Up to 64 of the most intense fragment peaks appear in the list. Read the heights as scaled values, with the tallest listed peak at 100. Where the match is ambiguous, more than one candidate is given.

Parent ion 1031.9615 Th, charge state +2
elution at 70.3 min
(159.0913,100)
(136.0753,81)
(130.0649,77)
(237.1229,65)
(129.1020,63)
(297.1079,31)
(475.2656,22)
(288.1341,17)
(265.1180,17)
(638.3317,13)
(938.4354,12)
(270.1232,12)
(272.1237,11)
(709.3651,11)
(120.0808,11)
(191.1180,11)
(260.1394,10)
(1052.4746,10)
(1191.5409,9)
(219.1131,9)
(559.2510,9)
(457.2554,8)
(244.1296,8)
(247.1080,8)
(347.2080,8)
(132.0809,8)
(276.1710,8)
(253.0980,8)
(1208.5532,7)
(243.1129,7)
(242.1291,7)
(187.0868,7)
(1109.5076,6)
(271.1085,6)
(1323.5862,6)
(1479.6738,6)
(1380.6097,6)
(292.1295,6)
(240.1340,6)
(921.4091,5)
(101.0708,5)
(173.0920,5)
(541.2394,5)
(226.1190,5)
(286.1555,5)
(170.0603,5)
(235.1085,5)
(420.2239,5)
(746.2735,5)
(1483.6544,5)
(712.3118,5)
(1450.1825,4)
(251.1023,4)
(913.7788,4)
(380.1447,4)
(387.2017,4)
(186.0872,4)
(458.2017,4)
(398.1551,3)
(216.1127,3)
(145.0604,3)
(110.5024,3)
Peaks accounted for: 297.1079 -> y2, 398.1551 -> y3, 219.1131 -> b2, 347.2080 -> b3, 475.2656 -> b4, 638.3317 -> b5, 709.3651 -> b6, 938.4354 -> b8, 1052.4746 -> b9, 1109.5076 -> b10, 1208.5532 -> b11, 1323.5862 -> b12, 1380.6097 -> b13, 1479.6738 -> b14, 380.1447 -> y3-H2O, 457.2554 -> b4-H2O, 921.4091 -> b8-NH3, 1191.5409 -> b11-NH3, 191.1180 -> a2, 186.0872 -> AN internal, 235.1085 -> YA internal, 237.1229 -> TY-CO internal, 247.1080 -> TY-H2O internal, 260.1394 -> WT-CO internal, 265.1180 -> TY internal, 270.1232 -> WT-H2O internal, 272.1237 -> GVD internal, 276.1710 -> FK internal, 286.1555 -> VW internal, 288.1341 -> WT internal, 292.1295 -> QY internal, 387.2017 -> VWT internal, 420.2239 -> KQY internal, 458.2017 -> DGVW internal, 101.0708 -> immonium Q, 120.0808 -> immonium F, 136.0753 -> immonium Y, 159.0913 -> immonium W
Sequence: AFKQYANDNGVDGVWTYD, 0.99
Modified residues: none
Chemical formula: C93H127N23O31
Matched intensity: 68%
Taxon: Streptococcus sp.
Measured neutral mass: 2061.908 Da
Cleavage: one end was not made by the enzyme
Residues the ladder does not order: A1-F2, N7-D8, Y17-D18

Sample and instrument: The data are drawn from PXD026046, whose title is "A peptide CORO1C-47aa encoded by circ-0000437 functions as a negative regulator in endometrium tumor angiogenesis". Source species: Homo sapiens. Conditions of this sample: strain: HEC-1-B; material: cells; treatment: anti-HA immunoprecipitation. Proteolysis: trypsin. The mass spectrometer used was LTQ Orbitrap Elite, with HCD as the fragmentation method.